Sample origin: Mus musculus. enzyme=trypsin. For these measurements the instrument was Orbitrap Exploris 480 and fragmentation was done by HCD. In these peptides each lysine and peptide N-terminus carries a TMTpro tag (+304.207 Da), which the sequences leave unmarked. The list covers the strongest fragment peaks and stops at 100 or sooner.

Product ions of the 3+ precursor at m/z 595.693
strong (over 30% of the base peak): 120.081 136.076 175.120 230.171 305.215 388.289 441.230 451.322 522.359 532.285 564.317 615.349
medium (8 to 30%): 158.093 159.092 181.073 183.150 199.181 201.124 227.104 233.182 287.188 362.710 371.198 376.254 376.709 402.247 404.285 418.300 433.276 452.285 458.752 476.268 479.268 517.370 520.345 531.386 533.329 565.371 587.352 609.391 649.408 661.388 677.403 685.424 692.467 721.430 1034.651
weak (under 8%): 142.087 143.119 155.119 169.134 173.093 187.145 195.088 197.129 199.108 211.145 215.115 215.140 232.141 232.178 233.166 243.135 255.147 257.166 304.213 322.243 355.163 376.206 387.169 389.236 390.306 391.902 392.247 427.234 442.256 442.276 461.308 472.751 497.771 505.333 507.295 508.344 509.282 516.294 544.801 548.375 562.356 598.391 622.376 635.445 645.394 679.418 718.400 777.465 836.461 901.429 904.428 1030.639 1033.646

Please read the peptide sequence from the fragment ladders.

The precursor sits at m/z 595.693 with charge 3+, so the neutral mass is 1784.057 Da.

Here is the y series, read from the C-terminus and starting from water plus a proton (19.018):
y1 451.322: +432.304 = K(+304.21)
y2 522.359: +71.037 = A
y3 635.445: +113.086 = L/I
y4 692.467: +57.022 = G
End of the y ladder to MH+: 1092.60 = a stretch that the mass alone does not identify

b fragments, read from the N-terminus, starting with one proton (1.007):
b1 452.285: +451.278 = F with the terminal +304.21
b2 615.349: +163.064 = Y

From b 615.349, y 692.467 and the neutral mass: 478.26 = a stretch that the mass alone does not identify

What the steps support is FY{478.26}GLAK; they leave the rest open. L is written for L/I.

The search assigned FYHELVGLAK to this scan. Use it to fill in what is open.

Gap 478.26 -> HELV (478.254)
The peptide's calculated mass is 1784.048 Da.

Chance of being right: 0.99
Peaks accounted for:
451.322 → y1
522.359 → y2
635.445 → y3
692.467 → y4
452.285 → b1
615.349 → b2
376.709 → b3(2+)
441.230 → b4(2+)
497.771 → b5(2+)
505.333 → y2-NH3
587.352 → a2
120.081 → imm F
136.076 → imm Y
305.215 → tag ion